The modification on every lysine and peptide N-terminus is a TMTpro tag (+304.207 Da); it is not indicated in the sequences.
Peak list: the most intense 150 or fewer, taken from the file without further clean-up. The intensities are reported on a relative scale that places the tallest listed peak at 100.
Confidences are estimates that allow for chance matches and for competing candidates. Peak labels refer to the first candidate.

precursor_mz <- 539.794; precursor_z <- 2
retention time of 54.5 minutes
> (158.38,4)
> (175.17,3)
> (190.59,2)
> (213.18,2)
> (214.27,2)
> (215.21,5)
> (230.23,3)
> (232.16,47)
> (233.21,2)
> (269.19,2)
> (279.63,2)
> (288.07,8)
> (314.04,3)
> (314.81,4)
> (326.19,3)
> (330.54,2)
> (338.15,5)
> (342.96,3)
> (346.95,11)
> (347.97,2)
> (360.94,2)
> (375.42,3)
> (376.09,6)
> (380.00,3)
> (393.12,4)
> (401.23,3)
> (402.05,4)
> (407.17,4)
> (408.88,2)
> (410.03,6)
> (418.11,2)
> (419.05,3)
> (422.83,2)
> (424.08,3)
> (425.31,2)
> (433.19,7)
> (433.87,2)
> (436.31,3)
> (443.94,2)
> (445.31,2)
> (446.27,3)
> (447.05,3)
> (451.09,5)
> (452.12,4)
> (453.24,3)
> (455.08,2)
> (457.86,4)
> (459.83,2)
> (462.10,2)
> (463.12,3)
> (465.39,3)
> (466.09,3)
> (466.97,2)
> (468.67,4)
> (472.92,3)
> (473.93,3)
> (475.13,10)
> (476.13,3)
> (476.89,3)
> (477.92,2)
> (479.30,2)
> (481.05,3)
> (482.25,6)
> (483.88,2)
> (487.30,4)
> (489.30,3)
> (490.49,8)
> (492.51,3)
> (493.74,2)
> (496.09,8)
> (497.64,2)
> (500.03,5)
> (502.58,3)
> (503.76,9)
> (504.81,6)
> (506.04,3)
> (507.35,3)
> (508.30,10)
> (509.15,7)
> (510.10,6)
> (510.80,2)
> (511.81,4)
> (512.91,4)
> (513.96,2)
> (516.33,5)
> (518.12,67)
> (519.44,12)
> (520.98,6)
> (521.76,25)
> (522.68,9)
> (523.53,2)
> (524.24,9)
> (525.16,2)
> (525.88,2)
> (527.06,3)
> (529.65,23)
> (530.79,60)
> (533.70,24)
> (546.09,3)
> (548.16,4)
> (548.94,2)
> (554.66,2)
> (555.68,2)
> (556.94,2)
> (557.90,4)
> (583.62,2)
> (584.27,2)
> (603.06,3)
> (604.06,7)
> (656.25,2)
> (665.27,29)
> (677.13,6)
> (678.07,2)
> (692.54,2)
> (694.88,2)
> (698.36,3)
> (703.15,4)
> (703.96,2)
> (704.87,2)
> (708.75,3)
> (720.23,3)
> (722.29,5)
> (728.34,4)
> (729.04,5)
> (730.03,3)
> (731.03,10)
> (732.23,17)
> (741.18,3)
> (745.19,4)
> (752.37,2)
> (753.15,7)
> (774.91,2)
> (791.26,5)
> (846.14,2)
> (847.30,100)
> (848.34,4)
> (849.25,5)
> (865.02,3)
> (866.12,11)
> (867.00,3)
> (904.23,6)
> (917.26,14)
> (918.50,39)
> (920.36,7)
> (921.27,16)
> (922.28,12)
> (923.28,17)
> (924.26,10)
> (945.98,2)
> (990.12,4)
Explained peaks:
- y2 +GR, 232.16
- y3 +D, 346.95
- y7, 703.15
- b1 +A, 376.09
- b2 +V, 475.13
- b5 +AGE, 732.23
- b6 +D, 847.30
- b7 +G, 904.23
- a3, 518.12
- p-H2O++, 530.79
- y7 isotope, 703.96
- b6 isotope, 848.34
Proposed peptide: AVAGEDGR
ID confidence: 99%
PTMs: only the fixed ones
Cleavages seen: 5 of 7
Order taken from the database: A3-E5

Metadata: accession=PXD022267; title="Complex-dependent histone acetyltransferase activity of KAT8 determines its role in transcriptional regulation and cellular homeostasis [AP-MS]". Sample source (organism): Homo sapiens. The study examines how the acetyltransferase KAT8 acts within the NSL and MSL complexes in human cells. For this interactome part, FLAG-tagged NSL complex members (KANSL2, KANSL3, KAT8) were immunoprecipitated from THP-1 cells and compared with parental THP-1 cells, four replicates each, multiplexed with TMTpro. Recorded for this sample: strain: THP-1; material: cells, anti-FLAG immunoprecipitate; treatment: anti-FLAG pull-down; mixed bait: parental, FLAG-KANSL2, FLAG-KANSL3, FLAG-KAT8. Digestion was done with trypsin. Acquired on Orbitrap Fusion Lumos with CID. The fragment scans are low resolution (about ±0.5 m/z).